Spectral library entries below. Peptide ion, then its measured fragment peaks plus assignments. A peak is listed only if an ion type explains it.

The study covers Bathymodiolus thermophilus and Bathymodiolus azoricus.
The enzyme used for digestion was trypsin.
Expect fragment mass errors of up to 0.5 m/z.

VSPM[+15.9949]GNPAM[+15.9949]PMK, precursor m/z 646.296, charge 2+
375.30	4	y3+
553.38	100	y10++
596.87	3	y11++
602.44	3	b6+
637.44	22	prec-H2O++
690.35	3	y6+
691.33	1	y6+ iso1
917.37	4	b9+
918.41	2	b9+ iso1
Conf.: 0.98

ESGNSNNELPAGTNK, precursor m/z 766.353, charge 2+
419.24	14	y4+
569.34	5	y6-H2O+
570.34	10	y6-NH3+
587.28	100	y6+
588.33	23	y6+ iso1
658.39	5	y13++
700.47	22	y7+
701.51	7	y7+ iso1
757.11	16	prec-H2O++
814.30	17	b8-H2O+
815.36	12	b8-H2O+ iso1
829.49	7	y8+
832.31	7	b8+
927.38	12	b9-H2O+
928.40	19	b9-NH3+
943.42	6	y9+
1144.59	10	y11+
1170.49	5	b12+
Conf.: 0.99